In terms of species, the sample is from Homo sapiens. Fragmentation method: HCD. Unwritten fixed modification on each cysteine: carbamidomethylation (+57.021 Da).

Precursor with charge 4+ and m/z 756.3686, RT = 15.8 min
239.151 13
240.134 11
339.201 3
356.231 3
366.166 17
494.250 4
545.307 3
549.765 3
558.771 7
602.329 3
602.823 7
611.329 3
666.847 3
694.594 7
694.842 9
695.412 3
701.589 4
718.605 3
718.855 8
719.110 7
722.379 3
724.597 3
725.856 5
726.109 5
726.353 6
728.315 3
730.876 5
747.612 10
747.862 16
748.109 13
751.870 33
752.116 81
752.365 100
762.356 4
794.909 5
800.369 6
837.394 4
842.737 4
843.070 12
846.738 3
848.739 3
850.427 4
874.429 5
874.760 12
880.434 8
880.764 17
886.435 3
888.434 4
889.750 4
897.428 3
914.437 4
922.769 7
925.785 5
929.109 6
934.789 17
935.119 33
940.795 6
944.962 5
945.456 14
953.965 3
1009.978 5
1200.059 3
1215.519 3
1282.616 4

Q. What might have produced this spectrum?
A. QKVEKVKHEDQQQGEDEHQDKIYPS (prob. 99%)

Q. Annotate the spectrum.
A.
  366.166 y3
  722.379 y6
  850.427 y7
  494.250 y8 2+
  558.771 y9 2+
  728.315 y18 3+
  846.738 y21 3+
  889.750 y22 3+
  922.769 y23 3+
  356.231 b3
  611.329 b10 2+
  953.965 b16 2+
  848.739 b21 3+
  886.435 b22 3+
  940.795 b23 3+
  549.765 y9-H2O 2+
  239.151 b2-H2O
  240.134 b2-NH3
  339.201 b3-NH3
  695.412 b6-NH3
  545.307 b9-NH3 2+
  602.329 b10-H2O 2+
  602.823 b10-NH3 2+
  666.847 b11-NH3 2+
  730.876 b12-NH3 2+
  794.909 b13-NH3 2+
  944.962 b16-H2O 2+
  945.456 b16-NH3 2+
  1009.978 b17-NH3 2+
  1200.059 b20-NH3 2+
  751.870 precursor-H2O 4+
  752.116 precursor-NH3 4+
  752.365 precursor-NH3 4+ M+1

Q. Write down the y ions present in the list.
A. y3, y6, y7, y8, y9, y18, y21, y22 and y23.

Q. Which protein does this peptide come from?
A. Beta-casein (CSN2, P05814), residues 34 to 58.